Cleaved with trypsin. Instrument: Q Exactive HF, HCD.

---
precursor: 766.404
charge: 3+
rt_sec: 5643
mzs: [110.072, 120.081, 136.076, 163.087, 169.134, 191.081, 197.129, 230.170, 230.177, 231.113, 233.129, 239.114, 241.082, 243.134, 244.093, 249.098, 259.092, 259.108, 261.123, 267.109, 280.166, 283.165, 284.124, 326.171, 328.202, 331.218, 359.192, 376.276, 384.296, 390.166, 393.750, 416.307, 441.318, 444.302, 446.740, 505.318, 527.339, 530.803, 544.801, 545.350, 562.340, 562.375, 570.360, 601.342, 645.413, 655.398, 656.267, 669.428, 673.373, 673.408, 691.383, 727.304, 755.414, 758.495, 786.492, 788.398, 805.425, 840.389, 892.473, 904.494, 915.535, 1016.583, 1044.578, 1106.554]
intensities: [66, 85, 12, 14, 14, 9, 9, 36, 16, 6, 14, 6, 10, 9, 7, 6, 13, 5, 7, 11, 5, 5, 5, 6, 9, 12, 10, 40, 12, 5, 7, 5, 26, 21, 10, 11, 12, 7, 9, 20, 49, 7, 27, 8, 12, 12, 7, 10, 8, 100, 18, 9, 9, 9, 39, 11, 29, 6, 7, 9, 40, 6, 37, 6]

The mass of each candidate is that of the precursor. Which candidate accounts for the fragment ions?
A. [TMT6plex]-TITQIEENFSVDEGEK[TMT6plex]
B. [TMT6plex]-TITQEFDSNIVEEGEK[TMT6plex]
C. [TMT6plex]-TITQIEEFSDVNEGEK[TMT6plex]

C: [TMT6plex]-TITQIEEFSDVNEGEK[TMT6plex]. Match counts for b and y ions: 11 for A, 8 for B and 14 for C.

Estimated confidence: firm, 99%
Annotation: 673.408 -> b4; 120.081 -> Imm-F; 562.340 -> y3; 915.535 -> b6; 376.276 -> y1; 786.492 -> b5; 1044.578 -> b7; 230.170 -> tag ion; 805.425 -> y5; 444.302 -> b2; 545.350 -> b3; 691.383 -> y4; 259.092 -> internal EE; 645.413 -> a4; 527.339 -> b3-H2O; 331.218 -> b1; 655.398 -> b4-H2O; 505.318 -> y2; 788.398 -> y5-NH3; 241.082 -> internal EE-H2O; 758.495 -> a5; 904.494 -> y6; 243.134 -> internal IE; 673.373 -> y4-H2O; 244.093 -> internal NE; 1106.554 -> y8; 1016.583 -> a7; 416.307 -> a2